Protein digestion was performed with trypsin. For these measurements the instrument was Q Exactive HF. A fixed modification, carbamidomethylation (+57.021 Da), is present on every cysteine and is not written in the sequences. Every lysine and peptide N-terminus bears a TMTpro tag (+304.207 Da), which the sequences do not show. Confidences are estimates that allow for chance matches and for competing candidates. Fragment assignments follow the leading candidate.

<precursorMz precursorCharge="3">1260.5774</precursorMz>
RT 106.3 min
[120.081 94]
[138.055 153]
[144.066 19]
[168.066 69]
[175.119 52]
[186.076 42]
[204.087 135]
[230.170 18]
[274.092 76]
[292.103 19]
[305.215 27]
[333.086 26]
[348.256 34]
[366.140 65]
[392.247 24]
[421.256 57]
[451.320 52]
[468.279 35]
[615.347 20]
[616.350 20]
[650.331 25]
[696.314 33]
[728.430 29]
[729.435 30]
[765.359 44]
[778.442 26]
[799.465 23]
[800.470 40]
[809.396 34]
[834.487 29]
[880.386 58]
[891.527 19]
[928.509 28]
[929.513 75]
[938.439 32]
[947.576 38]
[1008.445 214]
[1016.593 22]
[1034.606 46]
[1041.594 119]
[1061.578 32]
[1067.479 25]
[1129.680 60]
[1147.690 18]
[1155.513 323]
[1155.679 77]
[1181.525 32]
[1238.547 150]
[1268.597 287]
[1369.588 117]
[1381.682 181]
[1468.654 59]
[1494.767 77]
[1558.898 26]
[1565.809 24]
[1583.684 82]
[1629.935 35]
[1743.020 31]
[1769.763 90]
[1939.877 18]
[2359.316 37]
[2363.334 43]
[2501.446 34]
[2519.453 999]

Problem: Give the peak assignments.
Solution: 120.08 is Imm-F | 175.12 is y1 | 305.22 is cleaved tag | 333.09 is internal CDG | 392.25 is b1 | 421.26 is y3 | 650.33 is b3 | 696.31 is y5 | 765.36 is b4 | 809.40 is y6 | 880.39 is b5 | 938.44 is y7 | 1008.45 is b6 | 1067.48 is y8 | 1155.51 is b7 | 1181.53 is y9 | 1238.55 is y10 | 1268.60 is b8 | 1369.59 is y11 | 1381.68 is b9 | 1468.65 is y12 | 1494.77 is b10 | 1565.81 is b11 | 1583.68 is y13 | 1769.76 is y14 | 1939.88 is y16

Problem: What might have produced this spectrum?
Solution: SEEDDQFIILACDGIWDVMGNEELCDFVR
Estimated probability: 99%

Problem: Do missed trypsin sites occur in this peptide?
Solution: None present.

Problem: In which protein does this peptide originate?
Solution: Protein phosphatase 1A (Ppm1a, P20650), residues 227 to 255.

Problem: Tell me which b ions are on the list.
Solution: b1, b3, b4, b5, b6, b7, b8, b9, b10 and b11.

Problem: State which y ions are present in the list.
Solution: y1, y3, y5, y6, y7, y8, y9, y10, y11, y12, y13, y14 and y16.